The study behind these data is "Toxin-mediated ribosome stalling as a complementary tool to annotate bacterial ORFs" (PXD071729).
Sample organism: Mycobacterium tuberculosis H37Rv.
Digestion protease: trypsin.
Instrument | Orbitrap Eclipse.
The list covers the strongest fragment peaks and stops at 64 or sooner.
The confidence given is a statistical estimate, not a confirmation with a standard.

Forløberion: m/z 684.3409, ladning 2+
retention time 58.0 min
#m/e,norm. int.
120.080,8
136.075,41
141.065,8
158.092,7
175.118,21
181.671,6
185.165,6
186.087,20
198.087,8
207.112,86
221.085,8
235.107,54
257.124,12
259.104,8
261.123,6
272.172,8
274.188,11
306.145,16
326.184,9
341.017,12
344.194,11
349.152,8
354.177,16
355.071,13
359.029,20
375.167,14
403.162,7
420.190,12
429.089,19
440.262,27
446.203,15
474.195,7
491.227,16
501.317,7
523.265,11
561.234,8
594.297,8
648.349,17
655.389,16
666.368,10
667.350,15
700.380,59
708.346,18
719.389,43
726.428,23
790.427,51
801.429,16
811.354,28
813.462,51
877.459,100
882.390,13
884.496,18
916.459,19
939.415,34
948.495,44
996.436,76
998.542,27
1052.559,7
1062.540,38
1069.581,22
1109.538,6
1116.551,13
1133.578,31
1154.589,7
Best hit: AYANASAAM[Oxidation]NLVR - high
Precursor error: +0.7 ppm
Share of listed intensity explained: 61%
Backbone bonds with an ion: 10 of 12
Species: Mycobacterium tuberculosis
Assignments: [(136.075, "imm. Y"), (158.092, "y1-NH3"), (175.118, "y1"), (186.087, "int AN"), (207.112, "a2"), (235.107, "b2"), (257.124, "int ANA"), (274.188, "y2"), (306.145, "b3"), (349.152, "int YAN"), (403.162, "b4-NH3"), (420.190, "b4"), (474.195, "b5-NH3"), (491.227, "b5"), (501.317, "y4"), (523.265, "y10-NH3(2+)"), (561.234, "b6-NH3"), (648.349, "y5"), (655.389, "y6-CH4SO"), (719.389, "y6"), (726.428, "y7-CH4SO"), (790.427, "y7"), (813.462, "y8-CH4SO"), (877.459, "y8"), (884.496, "y9-CH4SO"), (948.495, "y9"), (998.542, "y10-CH4SO"), (1062.540, "y10"), (1069.581, "y11-CH4SO"), (1116.551, "y11-NH3"), (1133.578, "y11")]